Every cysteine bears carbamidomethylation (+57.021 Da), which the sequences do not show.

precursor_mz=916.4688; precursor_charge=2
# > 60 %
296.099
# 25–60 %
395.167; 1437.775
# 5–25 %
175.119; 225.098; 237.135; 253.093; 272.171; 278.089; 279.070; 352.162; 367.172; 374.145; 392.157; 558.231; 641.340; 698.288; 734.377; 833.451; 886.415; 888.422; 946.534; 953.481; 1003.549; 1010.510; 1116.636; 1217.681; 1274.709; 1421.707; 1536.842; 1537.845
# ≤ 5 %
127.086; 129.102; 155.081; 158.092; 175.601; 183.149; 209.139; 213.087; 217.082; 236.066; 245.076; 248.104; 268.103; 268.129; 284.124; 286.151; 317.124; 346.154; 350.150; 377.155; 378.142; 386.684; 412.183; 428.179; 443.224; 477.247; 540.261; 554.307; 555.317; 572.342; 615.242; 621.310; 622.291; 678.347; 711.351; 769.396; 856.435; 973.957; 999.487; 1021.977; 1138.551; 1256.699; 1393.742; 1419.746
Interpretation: (+43.01)-DHVYGTLGIVGATTTQR, 99%
PTMs: carbamylation on the N-terminus | Elemental formula: C78H126N24O27 | Calculated monoisotopic mass: 1830.9224 Da | Bonds covered: 10 of 16 | Protein: Periostin (POSTN, Q15063) | Observed mass: 1830.923 Da
Fragment assignments: b2 at 296.10, b3 at 395.17, y14 at 1437.78, y13 at 1274.71, y10 at 1003.55, y7 at 734.38, y11 at 1116.64, y8 at 833.45, a3 at 367.17, y1 at 175.12, b6-18 at 698.29, b4 at 558.23, y15 13C at 1537.85, y15 at 1536.84, int HV at 237.14, y9 at 946.53, b2-18 at 278.09, y12 at 1217.68, b8 at 886.42, b5 at 615.24, y14-18 at 1419.75, int HV-28 at 209.14, a2 at 268.10, b3-18 at 377.16, y1-17 at 158.09, y13-18 at 1256.70, y2-17 at 286.15, b9 at 999.49

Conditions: The sample was taken from Homo sapiens. Recorded for this sample: material: lung tissue; clinical group: lung squamous cell carcinoma tumor; method: label-free LC-MS/MS, Q Exactive, basic reversed-phase fractionation; fraction: bRPLC fraction 01. The technique used to fragment the peptides was HCD.